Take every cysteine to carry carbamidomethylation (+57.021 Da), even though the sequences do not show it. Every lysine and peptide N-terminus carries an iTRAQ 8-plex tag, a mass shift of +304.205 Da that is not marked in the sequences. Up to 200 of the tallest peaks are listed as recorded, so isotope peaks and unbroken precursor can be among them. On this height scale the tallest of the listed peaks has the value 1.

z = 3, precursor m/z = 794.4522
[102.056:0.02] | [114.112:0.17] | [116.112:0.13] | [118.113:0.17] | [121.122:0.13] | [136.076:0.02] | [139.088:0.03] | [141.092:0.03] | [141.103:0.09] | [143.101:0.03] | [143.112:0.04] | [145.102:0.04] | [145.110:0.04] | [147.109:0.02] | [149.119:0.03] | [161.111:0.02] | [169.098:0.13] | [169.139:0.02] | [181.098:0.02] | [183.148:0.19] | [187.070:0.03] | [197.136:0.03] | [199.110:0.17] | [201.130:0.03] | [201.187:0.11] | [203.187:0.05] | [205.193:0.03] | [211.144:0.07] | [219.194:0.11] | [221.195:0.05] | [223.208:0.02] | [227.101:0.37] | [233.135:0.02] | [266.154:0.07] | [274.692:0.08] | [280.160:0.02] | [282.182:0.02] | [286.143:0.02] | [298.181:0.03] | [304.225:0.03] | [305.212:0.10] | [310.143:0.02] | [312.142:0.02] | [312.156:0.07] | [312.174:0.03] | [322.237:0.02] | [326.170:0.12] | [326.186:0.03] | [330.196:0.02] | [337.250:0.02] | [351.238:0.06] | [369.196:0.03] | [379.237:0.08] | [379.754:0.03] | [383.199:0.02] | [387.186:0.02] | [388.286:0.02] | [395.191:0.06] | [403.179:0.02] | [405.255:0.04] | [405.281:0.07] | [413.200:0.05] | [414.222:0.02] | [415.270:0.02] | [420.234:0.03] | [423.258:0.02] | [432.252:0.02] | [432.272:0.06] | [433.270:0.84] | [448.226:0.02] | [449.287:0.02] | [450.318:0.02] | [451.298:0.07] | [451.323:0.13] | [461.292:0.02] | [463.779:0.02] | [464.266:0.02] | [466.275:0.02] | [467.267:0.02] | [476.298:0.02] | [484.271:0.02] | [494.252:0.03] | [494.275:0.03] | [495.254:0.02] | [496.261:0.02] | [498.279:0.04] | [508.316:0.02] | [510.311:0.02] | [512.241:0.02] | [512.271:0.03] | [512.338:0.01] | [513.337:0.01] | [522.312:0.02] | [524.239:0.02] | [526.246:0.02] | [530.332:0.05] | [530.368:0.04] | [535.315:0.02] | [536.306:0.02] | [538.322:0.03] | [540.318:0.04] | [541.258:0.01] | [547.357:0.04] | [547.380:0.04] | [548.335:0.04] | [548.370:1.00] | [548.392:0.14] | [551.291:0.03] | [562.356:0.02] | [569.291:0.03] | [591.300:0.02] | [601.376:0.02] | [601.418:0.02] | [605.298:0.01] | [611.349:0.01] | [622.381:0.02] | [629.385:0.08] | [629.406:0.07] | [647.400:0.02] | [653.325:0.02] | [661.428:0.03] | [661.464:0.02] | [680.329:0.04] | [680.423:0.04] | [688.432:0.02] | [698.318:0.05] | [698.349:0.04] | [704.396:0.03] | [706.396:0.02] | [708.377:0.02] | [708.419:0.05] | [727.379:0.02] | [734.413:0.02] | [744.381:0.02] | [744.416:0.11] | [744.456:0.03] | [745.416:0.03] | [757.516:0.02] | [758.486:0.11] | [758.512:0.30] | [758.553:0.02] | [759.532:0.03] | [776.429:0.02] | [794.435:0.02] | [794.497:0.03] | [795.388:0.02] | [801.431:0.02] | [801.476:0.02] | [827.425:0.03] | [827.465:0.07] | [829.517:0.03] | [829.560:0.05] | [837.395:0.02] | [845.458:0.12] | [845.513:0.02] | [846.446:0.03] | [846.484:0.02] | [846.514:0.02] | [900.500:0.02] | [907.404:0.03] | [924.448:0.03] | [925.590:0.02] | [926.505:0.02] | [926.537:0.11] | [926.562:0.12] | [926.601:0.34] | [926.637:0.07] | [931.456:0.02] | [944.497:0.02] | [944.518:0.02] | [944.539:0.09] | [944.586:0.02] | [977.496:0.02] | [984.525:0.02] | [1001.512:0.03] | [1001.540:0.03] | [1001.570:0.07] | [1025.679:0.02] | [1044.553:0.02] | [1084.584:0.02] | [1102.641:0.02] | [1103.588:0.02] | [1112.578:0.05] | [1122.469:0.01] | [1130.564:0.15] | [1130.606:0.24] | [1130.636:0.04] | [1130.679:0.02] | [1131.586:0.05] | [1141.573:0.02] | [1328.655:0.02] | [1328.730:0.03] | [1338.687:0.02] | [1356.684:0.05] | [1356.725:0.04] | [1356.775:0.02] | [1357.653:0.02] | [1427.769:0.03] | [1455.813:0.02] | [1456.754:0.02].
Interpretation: QPVDTVGEPEVPAPLPK
P(correct): 99%
Other candidates: none found
Chemical formula: C94[13C]14H177N25[15N]2O32
Monoisotopic mass: 2380.3463 Da
Error: -4.9 ppm
Share of listed intensity explained: 58%
Bonds covered: 15 of 16
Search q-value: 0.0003
Protein's organism: Felis catus
Peak annotations: E immonium at 102.056; reporter ion at 114.112; reporter ion at 116.112; reporter ion at 118.113; reporter ion at 121.122; PA-CO internal at 141.103; PA internal at 169.098; PL-CO internal at 183.148; GE internal at 187.070; EP-CO internal at 199.110; PL internal at 211.144; EP internal at 227.101; PAP internal at 266.154; y2 2+ at 274.692; APL internal at 282.182; VGE internal at 286.143; tag ion at 305.212; PVD internal at 312.156; PEV internal at 326.170; PAPL internal at 379.237; y4 2+ at 379.754; TVGE internal at 387.186; a1 at 405.281; y5 2+ at 415.270; b1 at 433.270; y1 at 451.323; PVDTV internal at 512.271; y7 2+ at 513.337; b2 at 530.332; y2 at 548.370; b3 at 629.385; y3 at 661.464; b4 at 744.416; b4 iso1 at 745.416; y4 at 758.512; b5-H2O at 827.465; y5 at 829.560; b5 at 845.458; y15 2+ at 926.537; y6 at 926.601; b6 at 944.539; b7-NH3 at 984.525; b7 at 1001.570; y7 at 1025.679; b8-H2O at 1112.578; b8 at 1130.606; b10-H2O at 1338.687; b10 at 1356.684

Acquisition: Sample organism: Felis catus. Sample details: time: 7 days post-infection. Proteins were subjected to digestion with trypsin. For these measurements the instrument was TripleTOF 5600.